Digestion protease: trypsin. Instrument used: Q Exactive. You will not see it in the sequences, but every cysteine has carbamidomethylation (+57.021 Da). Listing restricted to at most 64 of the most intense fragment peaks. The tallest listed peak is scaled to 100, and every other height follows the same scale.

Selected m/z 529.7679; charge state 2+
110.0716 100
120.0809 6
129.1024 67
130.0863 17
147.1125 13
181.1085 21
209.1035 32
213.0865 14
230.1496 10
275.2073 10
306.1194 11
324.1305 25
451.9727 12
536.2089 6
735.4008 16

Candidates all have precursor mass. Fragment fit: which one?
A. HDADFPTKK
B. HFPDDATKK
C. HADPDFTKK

Option: C; peptide: HADPDFTKK. Ion types: b and y; matched: 4 for A, 2 for B and 6 for C.

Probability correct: 99%
Peak identities:
- imm. H, 110.0716
- imm. F, 120.0809
- y1-H2O, 129.1024
- y1-NH3, 130.0863
- y1, 147.1125
- a2, 181.1085
- b2, 209.1035
- internal DP, 213.0865
- internal TK, 230.1496
- y2, 275.2073
- b3-H2O, 306.1194
- b3, 324.1305
- b5, 536.2089
- y6, 735.4008